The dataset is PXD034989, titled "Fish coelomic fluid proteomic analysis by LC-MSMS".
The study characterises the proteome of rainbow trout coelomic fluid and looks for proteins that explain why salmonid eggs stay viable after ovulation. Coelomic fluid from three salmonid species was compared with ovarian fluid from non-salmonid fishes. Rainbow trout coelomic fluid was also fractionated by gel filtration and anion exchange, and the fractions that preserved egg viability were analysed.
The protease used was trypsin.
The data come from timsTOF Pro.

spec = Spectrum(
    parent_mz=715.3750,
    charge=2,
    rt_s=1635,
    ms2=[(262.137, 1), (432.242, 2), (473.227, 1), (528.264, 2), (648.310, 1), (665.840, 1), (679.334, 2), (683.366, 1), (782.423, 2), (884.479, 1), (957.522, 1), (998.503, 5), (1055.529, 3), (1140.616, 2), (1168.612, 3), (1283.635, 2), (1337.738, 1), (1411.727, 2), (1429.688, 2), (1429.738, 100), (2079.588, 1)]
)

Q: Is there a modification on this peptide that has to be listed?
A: Yes, this peptide has carbamidomethylation on C2.

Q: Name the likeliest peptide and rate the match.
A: VC(cam)GRPLVTDGIDK
Confidence: 0.99
Also possible: none close

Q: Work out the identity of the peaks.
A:
mz,ion
262.137,y2
432.242,y4
473.227,b4
528.264,b10++
648.310,y6
665.840,y12++
683.366,b6
782.423,b7
957.522,y9
998.503,b9
1055.529,b10
1140.616,a11
1168.612,b11
1283.635,b12
1429.738,precursor

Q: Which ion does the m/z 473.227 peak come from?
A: Ion b4 is the peak at m/z 473.227: the first 4 residues (VCGR), charge 1+.

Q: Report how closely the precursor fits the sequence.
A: -2.8 ppm, based on a calculated m/z of 715.3770.